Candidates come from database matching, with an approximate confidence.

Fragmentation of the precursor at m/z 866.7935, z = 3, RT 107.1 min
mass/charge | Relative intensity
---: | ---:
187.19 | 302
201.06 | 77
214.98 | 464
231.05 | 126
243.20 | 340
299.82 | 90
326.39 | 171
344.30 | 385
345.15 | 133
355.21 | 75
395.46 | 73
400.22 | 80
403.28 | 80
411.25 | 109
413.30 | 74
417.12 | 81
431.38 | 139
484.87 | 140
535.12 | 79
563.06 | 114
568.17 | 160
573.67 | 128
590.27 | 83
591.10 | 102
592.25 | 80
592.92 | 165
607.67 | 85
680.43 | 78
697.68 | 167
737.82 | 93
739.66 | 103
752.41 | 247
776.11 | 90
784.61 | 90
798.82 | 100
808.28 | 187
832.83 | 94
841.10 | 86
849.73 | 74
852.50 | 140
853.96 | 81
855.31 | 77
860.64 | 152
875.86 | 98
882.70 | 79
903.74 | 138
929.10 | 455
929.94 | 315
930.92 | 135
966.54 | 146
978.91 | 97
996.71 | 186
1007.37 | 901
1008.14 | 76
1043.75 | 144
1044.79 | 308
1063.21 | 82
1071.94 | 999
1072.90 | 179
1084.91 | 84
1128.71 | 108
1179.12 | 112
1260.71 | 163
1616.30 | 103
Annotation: 431.38 y3, 417.12 y8++, 1260.71 y12, 808.28 y15++, 929.10 y17++, 978.91 y18++, 1007.37 y19++, 1071.94 y20++, 1179.12 y22++, 243.20 b2, 344.30 b3, 1084.91 b21++, 413.30 y3-H2O, 326.39 b3-H2O, 966.54 b9-H2O, 214.98 a2
Candidate peptides:
1) LETIEGVELIQIAEDLASGADKQR | 90%
Chemical formula: C111H188N30O41 | Mass error: +1.5 ppm | Protein's organism: Methylorubrum extorquens | Order taken from the database: L1-E2, E8-L9, I10-I12, A13-L16, A17-D21, K22-R24

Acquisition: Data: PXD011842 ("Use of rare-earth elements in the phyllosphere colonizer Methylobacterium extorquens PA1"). The sample was sourced from Methylorubrum extorquens PA1. Sample details: strain: PA1; material: bacterial cells. Digestion enzyme: trypsin. Tandem mass spectra were obtained on Orbitrap Fusion by means of HCD fragmentation. Low-resolution MS/MS; allow 0.5 m/z on fragment masses.